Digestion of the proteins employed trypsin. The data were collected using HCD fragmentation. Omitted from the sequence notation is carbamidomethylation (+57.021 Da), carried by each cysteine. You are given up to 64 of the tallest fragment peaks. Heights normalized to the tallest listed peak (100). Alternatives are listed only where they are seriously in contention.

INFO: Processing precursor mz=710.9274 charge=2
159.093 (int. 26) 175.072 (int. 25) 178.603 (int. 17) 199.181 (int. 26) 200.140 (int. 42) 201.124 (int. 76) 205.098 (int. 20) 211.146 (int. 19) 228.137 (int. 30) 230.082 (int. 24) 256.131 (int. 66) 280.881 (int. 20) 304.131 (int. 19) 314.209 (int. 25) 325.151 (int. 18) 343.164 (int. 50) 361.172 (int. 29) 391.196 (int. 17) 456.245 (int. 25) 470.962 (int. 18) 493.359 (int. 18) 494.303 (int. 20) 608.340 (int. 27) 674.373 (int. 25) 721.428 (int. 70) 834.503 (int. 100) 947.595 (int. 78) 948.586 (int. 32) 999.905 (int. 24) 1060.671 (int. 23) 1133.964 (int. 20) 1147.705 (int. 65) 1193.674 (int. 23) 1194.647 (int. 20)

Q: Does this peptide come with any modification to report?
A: Nope.

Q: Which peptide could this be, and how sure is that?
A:
- SSVSLLLLNYALK [almost certain, 99%]

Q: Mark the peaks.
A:
mz,ion
175.072,b(2)+
200.140,int LN-CO
201.124,int SL
228.137,int LN
256.131,b(3)-H2O+
314.209,y(3)-NH3+
343.164,b(4)-H2O+
361.172,b(4)+
391.196,int LNY
456.245,b(5)-H2O+
494.303,y(4)+
608.340,y(5)+
721.428,y(6)+
834.503,y(7)+
947.595,y(8)+
1060.671,y(9)+
1147.705,y(10)+

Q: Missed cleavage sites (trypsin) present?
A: None were missed.